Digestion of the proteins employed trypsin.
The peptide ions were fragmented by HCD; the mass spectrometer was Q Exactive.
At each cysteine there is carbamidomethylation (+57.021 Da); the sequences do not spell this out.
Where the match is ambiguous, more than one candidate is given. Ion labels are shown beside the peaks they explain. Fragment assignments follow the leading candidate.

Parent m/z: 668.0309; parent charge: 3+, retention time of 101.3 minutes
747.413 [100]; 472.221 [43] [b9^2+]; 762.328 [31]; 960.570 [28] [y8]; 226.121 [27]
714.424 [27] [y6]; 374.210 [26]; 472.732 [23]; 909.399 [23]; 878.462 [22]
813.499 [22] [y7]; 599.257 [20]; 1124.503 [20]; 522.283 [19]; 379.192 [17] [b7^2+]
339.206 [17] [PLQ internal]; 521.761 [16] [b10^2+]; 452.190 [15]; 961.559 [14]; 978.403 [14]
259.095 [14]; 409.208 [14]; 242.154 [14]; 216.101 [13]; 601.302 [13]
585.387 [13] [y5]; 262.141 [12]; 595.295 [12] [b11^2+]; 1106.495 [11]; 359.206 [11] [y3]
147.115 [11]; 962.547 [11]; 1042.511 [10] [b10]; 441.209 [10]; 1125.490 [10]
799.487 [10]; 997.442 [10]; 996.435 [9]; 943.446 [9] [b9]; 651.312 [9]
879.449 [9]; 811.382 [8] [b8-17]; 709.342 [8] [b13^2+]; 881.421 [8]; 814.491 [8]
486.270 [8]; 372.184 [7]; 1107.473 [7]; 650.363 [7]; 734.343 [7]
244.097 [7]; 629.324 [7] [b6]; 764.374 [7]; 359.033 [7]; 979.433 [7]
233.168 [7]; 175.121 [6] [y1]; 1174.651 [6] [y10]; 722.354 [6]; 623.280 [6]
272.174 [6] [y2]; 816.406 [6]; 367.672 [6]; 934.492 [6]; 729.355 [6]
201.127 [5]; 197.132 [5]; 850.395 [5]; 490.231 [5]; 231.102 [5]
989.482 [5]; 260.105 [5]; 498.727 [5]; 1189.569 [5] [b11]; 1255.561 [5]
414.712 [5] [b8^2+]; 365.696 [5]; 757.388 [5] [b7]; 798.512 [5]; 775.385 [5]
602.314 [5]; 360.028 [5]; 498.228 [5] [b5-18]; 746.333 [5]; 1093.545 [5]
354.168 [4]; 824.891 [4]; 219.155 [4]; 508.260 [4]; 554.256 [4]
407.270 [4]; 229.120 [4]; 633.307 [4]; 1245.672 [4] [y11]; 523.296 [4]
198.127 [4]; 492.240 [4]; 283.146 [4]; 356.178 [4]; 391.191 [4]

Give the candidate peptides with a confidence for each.
HSHGPLQADVFVELLSPR
ID confidence: 0.99
Probable second peptide in the scan: DQAHFYFSQMPQIFDK/3 at m/z 667.99, with y1 147.12 | y2 262.14 | y3 409.21 | b4 452.19 | b5 599.26 | y6 747.41 | b6 762.33 | b7 909.40 | y9 1093.55